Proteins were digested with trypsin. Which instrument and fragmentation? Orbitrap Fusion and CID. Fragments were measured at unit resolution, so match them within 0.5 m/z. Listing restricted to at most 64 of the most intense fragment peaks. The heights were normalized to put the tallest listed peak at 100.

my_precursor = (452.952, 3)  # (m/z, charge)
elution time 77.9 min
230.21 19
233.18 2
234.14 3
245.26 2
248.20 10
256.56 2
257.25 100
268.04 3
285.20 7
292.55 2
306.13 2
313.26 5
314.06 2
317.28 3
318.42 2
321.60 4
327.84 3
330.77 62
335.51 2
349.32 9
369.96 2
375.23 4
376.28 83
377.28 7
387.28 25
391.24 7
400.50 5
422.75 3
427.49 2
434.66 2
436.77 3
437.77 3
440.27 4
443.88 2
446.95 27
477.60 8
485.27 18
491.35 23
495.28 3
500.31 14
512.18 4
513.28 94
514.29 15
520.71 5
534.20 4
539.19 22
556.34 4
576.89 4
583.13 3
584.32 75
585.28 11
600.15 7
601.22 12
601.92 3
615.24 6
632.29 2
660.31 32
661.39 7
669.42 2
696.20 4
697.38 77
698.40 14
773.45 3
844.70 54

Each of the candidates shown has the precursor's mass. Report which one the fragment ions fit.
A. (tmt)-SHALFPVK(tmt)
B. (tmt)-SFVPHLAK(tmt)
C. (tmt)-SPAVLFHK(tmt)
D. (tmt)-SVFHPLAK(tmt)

C, that is, (tmt)-SPAVLFHK(tmt).

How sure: high
Peak labels: 257.25 = y2++, 317.28 = b1, 330.77 = y3++, 349.32 = b5++, 376.28 = y1, 377.28 = y1 isotope, 387.28 = y4++, 422.75 = b6++, 436.77 = y5++, 446.95 = precursor-H2O+++, 485.27 = b3, 491.35 = b7++, 495.28 = y2-H2O, 513.28 = y2, 514.29 = y2 isotope, 584.32 = b4, 585.28 = b4 isotope, 660.31 = y3, 661.39 = y3 isotope, 697.38 = b5, 698.40 = b5 isotope, 773.45 = y4